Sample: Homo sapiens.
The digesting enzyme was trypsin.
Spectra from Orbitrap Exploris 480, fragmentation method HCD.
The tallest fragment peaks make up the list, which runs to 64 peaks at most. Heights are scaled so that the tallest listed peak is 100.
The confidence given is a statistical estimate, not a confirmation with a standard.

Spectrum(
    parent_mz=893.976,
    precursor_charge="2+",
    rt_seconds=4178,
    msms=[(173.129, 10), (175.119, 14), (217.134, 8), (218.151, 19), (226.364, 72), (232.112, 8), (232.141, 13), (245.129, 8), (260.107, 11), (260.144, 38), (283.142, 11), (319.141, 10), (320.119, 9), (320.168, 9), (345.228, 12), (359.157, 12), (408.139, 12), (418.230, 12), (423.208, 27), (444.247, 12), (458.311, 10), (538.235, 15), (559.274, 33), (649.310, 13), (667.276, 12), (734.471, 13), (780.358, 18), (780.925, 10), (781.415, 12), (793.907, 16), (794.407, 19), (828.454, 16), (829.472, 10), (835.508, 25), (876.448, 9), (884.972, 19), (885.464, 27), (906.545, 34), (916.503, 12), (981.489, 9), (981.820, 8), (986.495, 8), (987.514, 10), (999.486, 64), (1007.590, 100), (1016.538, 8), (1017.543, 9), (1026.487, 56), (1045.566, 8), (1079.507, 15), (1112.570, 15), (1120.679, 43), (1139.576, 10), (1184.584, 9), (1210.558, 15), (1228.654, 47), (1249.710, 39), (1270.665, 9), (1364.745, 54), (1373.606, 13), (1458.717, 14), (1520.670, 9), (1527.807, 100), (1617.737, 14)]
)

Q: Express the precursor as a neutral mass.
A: 1785.937 Da, where the mass equals 2 times (m/z − 1.00728).

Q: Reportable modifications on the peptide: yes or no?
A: No modifications to list.

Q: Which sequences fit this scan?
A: MKYDEITATYLLLGR, probability 0.99

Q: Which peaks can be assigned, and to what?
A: 1007.590: y9, 1527.807: y13, 1364.745: y12, 1120.679: y10, 1249.710: y11, 260.144: b2, 906.545: y8, 885.464: precursor-NH3^2+, 423.208: b3, 835.508: y7, 884.972: precursor-H2O^2+, 780.358: b6, 828.454: y14^2+, 538.235: b4, 175.119: y1, 232.141: y2, 408.139: int YDE, 345.228: y3, 667.276: b5, 458.311: y4

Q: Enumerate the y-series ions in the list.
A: y1, y2, y3, y4, y7, y8, y9, y10, y11, y12, y13 and y14.